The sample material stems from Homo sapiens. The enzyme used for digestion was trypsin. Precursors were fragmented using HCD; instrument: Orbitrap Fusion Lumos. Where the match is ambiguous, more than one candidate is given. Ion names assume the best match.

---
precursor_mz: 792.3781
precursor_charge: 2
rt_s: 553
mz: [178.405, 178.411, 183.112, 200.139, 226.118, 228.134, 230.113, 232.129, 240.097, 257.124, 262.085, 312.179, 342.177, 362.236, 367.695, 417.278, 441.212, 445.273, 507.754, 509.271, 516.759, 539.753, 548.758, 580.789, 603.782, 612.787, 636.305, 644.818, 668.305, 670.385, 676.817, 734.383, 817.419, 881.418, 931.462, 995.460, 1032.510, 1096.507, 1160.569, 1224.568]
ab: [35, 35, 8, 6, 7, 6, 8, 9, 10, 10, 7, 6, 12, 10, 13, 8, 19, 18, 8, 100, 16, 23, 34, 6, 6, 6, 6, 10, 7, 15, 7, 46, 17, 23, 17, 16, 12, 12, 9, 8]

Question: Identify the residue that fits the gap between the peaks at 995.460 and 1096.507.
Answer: With a residue mass of 101.048, threonine (T) matches the gap of 101.047.

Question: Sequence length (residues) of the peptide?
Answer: 11 amino acid residues.

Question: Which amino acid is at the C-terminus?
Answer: Residue: asparagine (N).

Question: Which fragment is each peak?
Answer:
232.129: y2 +VN
362.236: b1 +[TMTpro]-G
509.271: b2 +M[Oxidation]
734.383: b4 +PQ
881.418: b5 +M[Oxidation]
995.460: b6 +N
1096.507: b7 +T
1224.568: b8 +Q
342.177: y3-H2O
445.273: b2-CH4SO
670.385: b4-CH4SO
817.419: b5-CH4SO
931.462: b6-CH4SO
1032.510: b7-CH4SO
1160.569: b8-CH4SO

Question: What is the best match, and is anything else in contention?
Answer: [TMTpro]-GM[Oxidation]PQM[Oxidation]NTQQVN
Confidence: confident, 99%

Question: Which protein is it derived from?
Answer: Caprin-1 (CAPRIN1, Q14444), residues 699 to 709.